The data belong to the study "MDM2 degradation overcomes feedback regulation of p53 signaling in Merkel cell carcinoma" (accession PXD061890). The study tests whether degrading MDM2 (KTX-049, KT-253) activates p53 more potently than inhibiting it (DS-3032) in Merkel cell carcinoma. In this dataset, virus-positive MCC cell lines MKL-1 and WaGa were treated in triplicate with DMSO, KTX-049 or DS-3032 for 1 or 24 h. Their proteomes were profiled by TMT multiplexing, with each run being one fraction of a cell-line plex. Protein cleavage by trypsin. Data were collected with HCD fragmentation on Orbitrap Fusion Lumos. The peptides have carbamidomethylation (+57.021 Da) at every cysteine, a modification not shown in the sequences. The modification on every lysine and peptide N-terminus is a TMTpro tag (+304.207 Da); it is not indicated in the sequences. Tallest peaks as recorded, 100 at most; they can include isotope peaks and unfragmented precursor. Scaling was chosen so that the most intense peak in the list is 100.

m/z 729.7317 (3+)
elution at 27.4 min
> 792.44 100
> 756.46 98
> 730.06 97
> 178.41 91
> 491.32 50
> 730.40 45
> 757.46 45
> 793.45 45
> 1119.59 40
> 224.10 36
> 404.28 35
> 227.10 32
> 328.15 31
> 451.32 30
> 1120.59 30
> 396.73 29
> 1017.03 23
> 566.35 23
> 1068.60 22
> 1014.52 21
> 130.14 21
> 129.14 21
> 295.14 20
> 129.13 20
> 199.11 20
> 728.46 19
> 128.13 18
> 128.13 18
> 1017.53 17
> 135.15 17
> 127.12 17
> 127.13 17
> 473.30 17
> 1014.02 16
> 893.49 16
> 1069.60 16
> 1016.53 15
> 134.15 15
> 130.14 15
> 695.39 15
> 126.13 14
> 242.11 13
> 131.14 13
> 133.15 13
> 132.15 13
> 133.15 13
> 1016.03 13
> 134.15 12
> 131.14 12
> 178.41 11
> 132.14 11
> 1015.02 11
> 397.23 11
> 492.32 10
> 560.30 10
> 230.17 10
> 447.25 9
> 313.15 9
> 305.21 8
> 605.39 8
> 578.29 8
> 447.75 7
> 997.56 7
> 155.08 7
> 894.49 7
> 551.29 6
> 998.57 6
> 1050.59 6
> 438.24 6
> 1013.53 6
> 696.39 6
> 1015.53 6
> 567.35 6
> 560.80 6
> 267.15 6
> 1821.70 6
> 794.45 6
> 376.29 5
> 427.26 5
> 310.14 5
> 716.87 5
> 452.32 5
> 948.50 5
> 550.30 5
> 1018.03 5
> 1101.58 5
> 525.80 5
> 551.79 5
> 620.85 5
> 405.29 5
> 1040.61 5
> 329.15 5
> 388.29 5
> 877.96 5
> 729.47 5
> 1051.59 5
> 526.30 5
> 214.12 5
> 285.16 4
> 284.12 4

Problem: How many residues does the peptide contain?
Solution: Residue count: 16.

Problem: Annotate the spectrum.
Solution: 451.32: y1 +K, 566.35: y2 +D, 695.39: y3 +E, 792.44: y4 +P, 396.73: y4(2+), 893.49: y5 +T, 447.25: y5(2+), 1119.59: y7 +PE, 560.30: y7(2+), 404.28: b1 +V, 491.32: b2 +S, 756.46: b5 +PPA, 997.56: b8 +PGS, 1068.60: b9 +A, 438.24: y5-H2O(2+), 1101.58: y7-H2O, 551.29: y7-H2O(2+), 473.30: b2-H2O, 1050.59: b9-H2O, 376.29: a1, 728.46: a5, 1040.61: a9, 155.08: int PG, 199.11: int TP, 224.10: int PGS-H2O, 227.10: int PE, 242.11: int PGS, 310.14: int PET-H2O, 313.15: int APGS, 328.15: int PET, 305.21: cleaved tag, 126.13: reporter ion, 127.12: reporter ion, 127.13: reporter ion, 128.13: reporter ion, 128.13: reporter ion, 129.13: reporter ion, 129.14: reporter ion, 130.14: reporter ion, 130.14: reporter ion, 131.14: reporter ion, 131.14: reporter ion, 132.14: reporter ion, 132.15: reporter ion, 133.15: reporter ion, 133.15: reporter ion, 134.15: reporter ion, 134.15: reporter ion, 135.15: reporter ion, 329.15: int PET iso1, 397.23: y4(2+) iso1, 405.29: b1 iso1, 447.75: y5(2+) iso1, 452.32: y1 iso1, 492.32: b2 iso1, 551.79: y7-H2O(2+) iso1, 560.80: y7(2+) iso1, 567.35: y2 iso1, 696.39: y3 iso1, 729.47: a5 iso1, 757.46: b5 iso1, 793.45: y4 iso1, 794.45: y4 iso2, 894.49: y5 iso1, 998.57: b8 iso1, 1051.59: b9-H2O iso1, 1069.60: b9 iso1, 1120.59: y7 iso1

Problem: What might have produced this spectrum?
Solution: {"VSPPAPGSAPETPEDK": "high"}